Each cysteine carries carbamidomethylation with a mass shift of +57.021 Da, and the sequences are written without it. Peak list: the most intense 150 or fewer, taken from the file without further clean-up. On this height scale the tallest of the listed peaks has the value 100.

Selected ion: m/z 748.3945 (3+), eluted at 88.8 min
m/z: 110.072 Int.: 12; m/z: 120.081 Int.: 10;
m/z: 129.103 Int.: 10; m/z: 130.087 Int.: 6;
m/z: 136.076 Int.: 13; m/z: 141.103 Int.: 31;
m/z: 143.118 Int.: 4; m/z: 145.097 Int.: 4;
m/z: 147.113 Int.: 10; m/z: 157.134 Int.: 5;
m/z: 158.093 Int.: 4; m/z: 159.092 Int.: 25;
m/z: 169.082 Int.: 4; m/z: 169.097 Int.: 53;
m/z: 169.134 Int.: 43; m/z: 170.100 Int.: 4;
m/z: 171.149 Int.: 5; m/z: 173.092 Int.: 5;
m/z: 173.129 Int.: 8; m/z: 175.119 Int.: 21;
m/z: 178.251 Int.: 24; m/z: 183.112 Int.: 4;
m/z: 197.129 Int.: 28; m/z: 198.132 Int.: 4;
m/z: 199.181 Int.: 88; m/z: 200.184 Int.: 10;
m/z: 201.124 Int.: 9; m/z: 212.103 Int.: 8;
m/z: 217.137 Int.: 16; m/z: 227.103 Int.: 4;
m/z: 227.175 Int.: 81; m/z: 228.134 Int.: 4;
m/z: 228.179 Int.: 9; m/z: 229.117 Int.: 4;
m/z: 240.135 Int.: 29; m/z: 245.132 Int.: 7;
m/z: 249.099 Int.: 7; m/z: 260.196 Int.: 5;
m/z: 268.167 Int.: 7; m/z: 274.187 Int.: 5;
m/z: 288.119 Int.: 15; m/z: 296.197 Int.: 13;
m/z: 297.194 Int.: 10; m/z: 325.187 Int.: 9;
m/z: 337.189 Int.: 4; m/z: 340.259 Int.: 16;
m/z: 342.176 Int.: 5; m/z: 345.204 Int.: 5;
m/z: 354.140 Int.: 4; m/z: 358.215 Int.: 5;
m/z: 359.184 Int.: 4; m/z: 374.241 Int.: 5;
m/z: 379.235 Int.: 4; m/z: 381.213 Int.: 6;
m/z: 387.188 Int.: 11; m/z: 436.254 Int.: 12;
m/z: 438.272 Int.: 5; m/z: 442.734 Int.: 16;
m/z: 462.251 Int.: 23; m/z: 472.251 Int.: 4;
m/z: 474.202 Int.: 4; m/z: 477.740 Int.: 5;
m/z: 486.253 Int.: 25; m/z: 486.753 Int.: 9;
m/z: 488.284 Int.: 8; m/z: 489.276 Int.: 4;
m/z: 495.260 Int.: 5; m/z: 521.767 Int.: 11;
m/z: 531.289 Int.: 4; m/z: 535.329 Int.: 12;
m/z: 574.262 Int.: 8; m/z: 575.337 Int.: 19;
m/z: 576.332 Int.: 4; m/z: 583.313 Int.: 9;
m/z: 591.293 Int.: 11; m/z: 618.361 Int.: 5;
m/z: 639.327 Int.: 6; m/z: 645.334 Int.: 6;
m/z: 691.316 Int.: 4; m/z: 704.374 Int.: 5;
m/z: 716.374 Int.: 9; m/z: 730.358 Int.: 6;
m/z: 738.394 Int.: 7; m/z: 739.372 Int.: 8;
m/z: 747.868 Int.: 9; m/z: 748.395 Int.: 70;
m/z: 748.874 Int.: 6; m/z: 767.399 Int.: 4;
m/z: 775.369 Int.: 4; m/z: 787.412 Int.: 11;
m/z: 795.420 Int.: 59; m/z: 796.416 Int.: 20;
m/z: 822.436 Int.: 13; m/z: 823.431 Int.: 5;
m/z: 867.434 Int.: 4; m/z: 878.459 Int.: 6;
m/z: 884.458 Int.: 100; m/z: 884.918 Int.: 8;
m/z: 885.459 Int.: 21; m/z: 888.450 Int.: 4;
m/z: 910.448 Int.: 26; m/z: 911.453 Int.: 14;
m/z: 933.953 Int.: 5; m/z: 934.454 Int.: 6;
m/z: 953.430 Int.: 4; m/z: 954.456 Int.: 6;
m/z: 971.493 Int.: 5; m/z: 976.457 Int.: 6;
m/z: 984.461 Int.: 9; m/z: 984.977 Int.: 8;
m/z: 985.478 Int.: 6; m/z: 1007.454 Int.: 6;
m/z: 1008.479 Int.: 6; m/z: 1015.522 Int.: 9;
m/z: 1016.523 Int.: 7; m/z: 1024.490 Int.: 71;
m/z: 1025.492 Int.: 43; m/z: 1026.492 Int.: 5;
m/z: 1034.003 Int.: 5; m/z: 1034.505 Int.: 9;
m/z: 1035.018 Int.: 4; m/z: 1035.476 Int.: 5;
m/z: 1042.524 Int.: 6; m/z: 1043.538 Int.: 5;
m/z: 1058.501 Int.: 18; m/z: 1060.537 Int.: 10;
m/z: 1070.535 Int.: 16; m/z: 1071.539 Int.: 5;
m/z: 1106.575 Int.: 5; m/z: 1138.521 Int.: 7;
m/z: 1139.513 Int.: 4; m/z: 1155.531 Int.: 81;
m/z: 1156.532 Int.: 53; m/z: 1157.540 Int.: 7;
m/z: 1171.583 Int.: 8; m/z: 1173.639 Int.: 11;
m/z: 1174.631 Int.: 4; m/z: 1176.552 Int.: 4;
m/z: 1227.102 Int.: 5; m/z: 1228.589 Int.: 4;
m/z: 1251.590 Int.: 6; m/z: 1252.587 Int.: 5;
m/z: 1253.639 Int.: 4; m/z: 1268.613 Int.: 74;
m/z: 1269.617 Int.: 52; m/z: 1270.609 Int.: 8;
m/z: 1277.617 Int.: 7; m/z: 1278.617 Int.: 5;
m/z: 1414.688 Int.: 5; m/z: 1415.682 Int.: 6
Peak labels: [(175.119, "y1"), (531.289, "y4"), (645.334, "y5"), (716.374, "y6"), (787.412, "y7"), (884.458, "y8"), (442.734, "y8++"), (1070.535, "y9"), (591.293, "b5"), (775.369, "b7"), (888.450, "b8"), (495.260, "b9++"), (1060.537, "b10"), (1173.639, "b11"), (158.093, "y1-NH3"), (867.434, "y8-NH3"), (583.313, "y10-H2O++"), (249.099, "b2-NH3"), (474.202, "b4-H2O"), (574.262, "b5-NH3"), (971.493, "b9-H2O"), (486.253, "b9-H2O++"), (1042.524, "b10-H2O"), (521.767, "b10-H2O++"), (748.395, "prec+++"), (240.135, "internal PAA"), (342.176, "internal NVQ"), (110.072, "H immonium"), (159.092, "W immonium"), (486.753, "b9-H2O++ M+1"), (885.459, "y8 M+1"), (1071.539, "y9 M+1")]
Proposed sequence: QHPEVPSLTALWPAANVQER [confident]
Modified residues: none
Measured neutral mass: 2242.162 Da
Stretches of unproven order: Q1-V5, P6-S7, V17-E19

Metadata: Sample species: Moorella thermoacetica ATCC 39073. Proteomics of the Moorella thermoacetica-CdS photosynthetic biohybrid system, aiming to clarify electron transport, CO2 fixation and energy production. Experimental condition: strain: ATCC 39073. Peptides were produced with trypsin as the protease. Spectra from Orbitrap Fusion Lumos, fragmentation method HCD.